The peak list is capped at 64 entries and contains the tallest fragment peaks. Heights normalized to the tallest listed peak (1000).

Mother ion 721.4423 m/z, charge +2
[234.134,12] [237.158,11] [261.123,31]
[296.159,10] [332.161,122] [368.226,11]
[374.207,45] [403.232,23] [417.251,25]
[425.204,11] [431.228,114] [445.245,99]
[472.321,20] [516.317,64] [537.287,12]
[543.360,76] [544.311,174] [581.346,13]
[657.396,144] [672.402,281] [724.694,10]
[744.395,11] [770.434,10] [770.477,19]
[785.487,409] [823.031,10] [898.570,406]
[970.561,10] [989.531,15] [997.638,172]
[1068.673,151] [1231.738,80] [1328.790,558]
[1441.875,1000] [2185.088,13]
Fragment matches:
| m/z | ion |
|---|---|
| 261.123 | internal PY |
| 332.161 | internal PYA |
| 374.207 | b3 |
| 417.251 | a4 |
| 431.228 | internal PYAV |
| 445.245 | b4 |
| 472.321 | y4 |
| 516.317 | a5 |
| 543.360 | y5 |
| 544.311 | b5 |
| 657.396 | b6 |
| 672.402 | y6 |
| 770.477 | b7 |
| 785.487 | y7 |
| 898.570 | y8 |
| 970.561 | b9 |
| 997.638 | y9 |
| 1068.673 | y10 |
| 1231.738 | y11 |
| 1328.790 | y12 |
| 1441.875 | prec |
Leading candidate: IPYAVLLEALALR
Estimated confidence: 99%
Modified residues: none
Mass error: -0.3 ppm
Matched intensity: 96%
Backbone bonds with an ion: 9 of 12
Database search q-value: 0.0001
Taxon: Mus musculus
Precursor neutral mass: 1440.870 Da
Stretches of unproven order: L10-R13

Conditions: The origin of the sample is Mus musculus. The proteins had been digested by trypsin. MS/MS acquired on timsTOF Pro. Where isotope peaks gave a fragment's charge, it was converted to its singly charged m/z.